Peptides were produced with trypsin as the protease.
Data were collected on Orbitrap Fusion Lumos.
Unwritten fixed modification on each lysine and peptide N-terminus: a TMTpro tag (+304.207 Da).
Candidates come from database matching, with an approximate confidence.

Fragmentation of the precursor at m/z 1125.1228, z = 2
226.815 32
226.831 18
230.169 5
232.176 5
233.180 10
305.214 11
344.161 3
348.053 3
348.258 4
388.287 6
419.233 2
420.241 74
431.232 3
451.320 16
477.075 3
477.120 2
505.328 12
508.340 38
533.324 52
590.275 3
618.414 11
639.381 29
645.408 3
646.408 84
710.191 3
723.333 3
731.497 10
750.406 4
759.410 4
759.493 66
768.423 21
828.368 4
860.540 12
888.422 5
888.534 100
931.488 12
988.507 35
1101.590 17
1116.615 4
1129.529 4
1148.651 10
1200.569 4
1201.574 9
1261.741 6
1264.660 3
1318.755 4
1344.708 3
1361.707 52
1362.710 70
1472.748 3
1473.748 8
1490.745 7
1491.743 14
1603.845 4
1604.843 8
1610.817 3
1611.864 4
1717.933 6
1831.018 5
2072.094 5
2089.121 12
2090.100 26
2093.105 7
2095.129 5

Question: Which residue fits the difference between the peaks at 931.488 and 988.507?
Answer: They sit 57.019 apart, and that matches glycine (G) (residue mass 57.021).

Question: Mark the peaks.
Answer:
451.32  y1 +K
508.34  y2 +G
639.38  y3 +M
768.42  y4 +E
931.49  y5 +Y
988.51  y6 +G
1101.59  y7 +L
1264.66  y8 +Y
1361.71  y9 +P
1490.75  y10 +E
1603.85  y11 +L
420.24  b1 +D
533.32  b2 +I
646.41  b3 +L
759.49  b4 +L
888.53  b5 +E
1148.65  b7 +PY
1261.74  b8 +L
1318.76  b9 +G
750.41  y4-18
1472.75  y10-18
505.33  a2
618.41  a3
731.50  a4
860.54  a5
1116.62  precursor-17^2+
431.23  internal-PYLG
723.33  internal-PYLGYE
305.21  intact tag
1362.71  y9 isotope
1604.84  y11 isotope

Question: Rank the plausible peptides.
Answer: DILLEPYLGYEMGK [0.99]

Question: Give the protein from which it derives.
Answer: Uncharacterized protein (Bd2754, Q6MJM0), residues 21 to 34.